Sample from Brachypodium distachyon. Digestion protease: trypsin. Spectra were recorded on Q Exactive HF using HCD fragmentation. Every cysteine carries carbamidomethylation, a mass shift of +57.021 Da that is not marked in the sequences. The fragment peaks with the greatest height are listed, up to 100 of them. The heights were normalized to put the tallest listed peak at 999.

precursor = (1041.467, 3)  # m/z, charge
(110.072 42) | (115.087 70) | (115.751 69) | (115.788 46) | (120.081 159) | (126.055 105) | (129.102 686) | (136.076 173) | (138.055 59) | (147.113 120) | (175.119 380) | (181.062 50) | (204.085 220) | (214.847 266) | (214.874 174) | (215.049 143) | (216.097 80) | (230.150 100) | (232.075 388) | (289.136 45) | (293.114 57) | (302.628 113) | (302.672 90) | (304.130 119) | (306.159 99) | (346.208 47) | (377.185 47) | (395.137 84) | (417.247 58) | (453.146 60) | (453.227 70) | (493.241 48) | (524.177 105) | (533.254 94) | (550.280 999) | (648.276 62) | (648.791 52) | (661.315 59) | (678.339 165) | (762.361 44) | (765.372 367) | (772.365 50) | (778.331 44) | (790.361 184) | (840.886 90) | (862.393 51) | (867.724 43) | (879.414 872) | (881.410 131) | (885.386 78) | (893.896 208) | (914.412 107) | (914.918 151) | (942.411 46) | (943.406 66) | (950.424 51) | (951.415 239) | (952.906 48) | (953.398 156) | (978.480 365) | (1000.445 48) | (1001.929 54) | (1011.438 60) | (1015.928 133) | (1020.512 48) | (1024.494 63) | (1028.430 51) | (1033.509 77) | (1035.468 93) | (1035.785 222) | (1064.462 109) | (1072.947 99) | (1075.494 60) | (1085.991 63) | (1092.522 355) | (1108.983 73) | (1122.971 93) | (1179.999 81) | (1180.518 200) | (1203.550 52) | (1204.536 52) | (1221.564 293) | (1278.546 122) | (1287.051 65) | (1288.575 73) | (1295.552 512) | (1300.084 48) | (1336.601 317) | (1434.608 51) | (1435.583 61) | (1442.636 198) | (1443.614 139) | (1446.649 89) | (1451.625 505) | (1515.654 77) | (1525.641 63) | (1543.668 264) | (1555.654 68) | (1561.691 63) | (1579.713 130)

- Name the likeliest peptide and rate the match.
  ACYECLRGGLDFTKDDENVNSQPFMR (prob. 99%)

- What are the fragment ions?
  Imm-F (120.08); Imm-Y (136.08); y(1) (175.12); internal-SQ (216.10); internal-TK (230.15); b(2) (232.08); y(2)-NH3 (289.14); internal-YE (293.11); y(2) (306.16); b(3) (395.14); internal-CYE (453.15); y(3) (453.23); b(4) (524.18); y(4)-NH3 (533.25); y(4) (550.28); b(11)^2+ (648.28); y(5)-NH3 (661.32); y(5) (678.34); y(6) (765.37); y(13)^2+ (790.36); y(14)^2+ (840.89); y(7)-NH3 (862.39); y(7) (879.41); b(15)-NH3^2+ (885.39); b(15)^2+ (893.90); y(15)^2+ (914.41); y(15)^2+ 13C (914.92); b(16)-H2O^2+ (942.41); b(16)^2+ (951.42); b(7) (953.40); y(8) (978.48); b(17)^2+ (1015.93); p-H2O^3+ (1035.47); p-NH3^3+ (1035.79); b(18)^2+ (1072.95); y(9)-NH3 (1075.49); y(9) (1092.52); b(10) (1180.52); y(10)-H2O (1203.55); y(10)-NH3 (1204.54); y(10) (1221.56); b(22)^2+ (1287.05); b(11) (1295.55); y(11) (1336.60); y(12)-NH3 (1434.61); b(12) (1442.64); y(12) (1451.63); b(13)-H2O (1525.64); b(13) (1543.67); y(13)-H2O (1561.69); y(13) (1579.71)

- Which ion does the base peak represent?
  m/z 550.280, ion y(4), the last 4 residues (PFMR), charge 1+.

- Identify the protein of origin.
  Ribulose bisphosphate carboxylase large chain (rbcL, B3TN59), residues 188 to 213; number of other genes with the same peptide: 3.

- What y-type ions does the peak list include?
  y1, y2, y3, y4, y5, y6, y7, y8, y9, y10, y11, y12, y13, y14 and y15.